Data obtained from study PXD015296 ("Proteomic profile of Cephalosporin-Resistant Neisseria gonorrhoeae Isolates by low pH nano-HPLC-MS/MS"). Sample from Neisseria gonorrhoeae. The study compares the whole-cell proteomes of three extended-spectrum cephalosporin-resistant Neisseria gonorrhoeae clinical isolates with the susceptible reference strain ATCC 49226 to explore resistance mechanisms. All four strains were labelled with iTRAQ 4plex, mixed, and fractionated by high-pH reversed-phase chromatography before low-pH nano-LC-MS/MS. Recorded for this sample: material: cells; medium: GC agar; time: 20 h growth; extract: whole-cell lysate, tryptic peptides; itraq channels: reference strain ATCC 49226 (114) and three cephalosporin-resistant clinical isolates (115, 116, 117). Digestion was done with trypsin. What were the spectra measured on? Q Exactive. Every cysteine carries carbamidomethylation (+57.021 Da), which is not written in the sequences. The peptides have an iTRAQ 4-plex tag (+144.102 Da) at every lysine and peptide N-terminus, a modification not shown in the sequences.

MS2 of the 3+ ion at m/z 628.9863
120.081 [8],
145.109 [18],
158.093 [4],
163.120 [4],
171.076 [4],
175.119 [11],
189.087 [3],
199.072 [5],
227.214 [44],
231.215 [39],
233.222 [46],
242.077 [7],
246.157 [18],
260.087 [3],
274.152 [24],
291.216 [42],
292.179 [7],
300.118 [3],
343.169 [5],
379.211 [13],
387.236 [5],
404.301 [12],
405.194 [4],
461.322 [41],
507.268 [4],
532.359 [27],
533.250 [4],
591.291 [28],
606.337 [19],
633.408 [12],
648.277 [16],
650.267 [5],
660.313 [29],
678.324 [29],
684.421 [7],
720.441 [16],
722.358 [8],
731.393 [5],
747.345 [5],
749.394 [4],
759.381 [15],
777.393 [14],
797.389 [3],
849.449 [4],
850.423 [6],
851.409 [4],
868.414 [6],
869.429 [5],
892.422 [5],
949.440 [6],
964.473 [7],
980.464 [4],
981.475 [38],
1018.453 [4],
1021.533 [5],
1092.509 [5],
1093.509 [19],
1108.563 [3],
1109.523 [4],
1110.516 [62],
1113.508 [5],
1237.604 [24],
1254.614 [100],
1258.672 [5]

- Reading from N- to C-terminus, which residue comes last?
  That is lysine (K).

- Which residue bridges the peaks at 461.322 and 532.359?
  Subtraction gives 71.037, which matches the residue mass of alanine (A) (71.037).

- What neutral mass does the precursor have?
  1883.937 Da, i.e. (m/z − 1.00728) × 3.

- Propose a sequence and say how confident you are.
  FSPDSVN[Deamidated]GSESTAGLK
Chance of being right: 99%
Not ruled out: n/a

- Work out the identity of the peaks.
  - immonium F, 120.081
- intact tag, 145.109
- internal N[Deamidated]GS-H2O, 242.077
- internal N[Deamidated]GS, 260.087
- y1, 291.216
- b1, 292.179
- internal SPD, 300.118
- b2, 379.211
- y2, 404.301
- y3, 461.322
- y4, 532.359
- b4, 591.291
- y5, 633.408
- b5-H2O, 660.313
- b5, 678.324
- y6, 720.441
- a6, 749.394
- b6-H2O, 759.381
- b6, 777.393
- y15++, 797.389
- b7, 892.422
- b8, 949.440
- y10, 1108.563

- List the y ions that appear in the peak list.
  y1, y2, y3, y4, y5, y6, y10 and y15.

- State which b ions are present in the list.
  b1, b2, b4, b5, b6, b7 and b8.